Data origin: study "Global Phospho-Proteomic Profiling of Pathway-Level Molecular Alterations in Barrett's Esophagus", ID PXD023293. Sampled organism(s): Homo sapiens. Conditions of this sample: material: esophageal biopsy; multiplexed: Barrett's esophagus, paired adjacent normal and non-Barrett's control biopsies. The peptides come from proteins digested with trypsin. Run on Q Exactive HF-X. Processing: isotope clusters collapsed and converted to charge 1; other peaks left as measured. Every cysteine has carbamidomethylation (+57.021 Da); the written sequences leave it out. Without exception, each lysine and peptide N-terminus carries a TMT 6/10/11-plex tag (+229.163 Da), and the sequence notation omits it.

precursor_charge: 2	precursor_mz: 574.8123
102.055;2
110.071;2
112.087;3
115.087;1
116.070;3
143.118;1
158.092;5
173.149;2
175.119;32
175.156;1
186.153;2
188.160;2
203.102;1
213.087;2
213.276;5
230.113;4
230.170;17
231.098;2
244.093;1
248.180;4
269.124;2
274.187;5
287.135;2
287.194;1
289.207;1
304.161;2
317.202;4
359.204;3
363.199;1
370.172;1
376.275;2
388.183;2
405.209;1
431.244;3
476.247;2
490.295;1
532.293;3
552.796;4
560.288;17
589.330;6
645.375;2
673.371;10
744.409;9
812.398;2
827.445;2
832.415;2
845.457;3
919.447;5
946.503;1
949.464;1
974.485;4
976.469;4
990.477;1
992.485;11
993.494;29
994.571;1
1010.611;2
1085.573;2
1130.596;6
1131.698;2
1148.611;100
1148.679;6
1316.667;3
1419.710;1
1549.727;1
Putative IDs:
- SNELATER (fairly confident)
Elemental formula: C44[13C]4H82N13[15N]O18
Precursor error: +5.6 ppm
Share of listed intensity explained: 64%
Backbone bonds with an ion: 7 of 7
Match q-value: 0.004
Source protein: Myosin-11 (MYH11, P35749)
Taxon: Homo sapiens
Specificity: one end was not made by the enzyme
Peak annotations:
precursor 1148.61
y1 175.12
intact tag 230.17
b3 560.29
b4 673.37
b5 744.41
y5 589.33
y1-NH3 158.09
y4-NH3^2 230.11
b1 317.20
b6 845.46
b2 431.24
a3 532.29
Imm-R-NH3 112.09
y7 832.42
Imm-E 102.06
y3-NH3 388.18
b6-H2O 827.45
a4 645.38
y4 476.25
y2-NH3 287.14
y2 304.16
a1 289.21
y3 405.21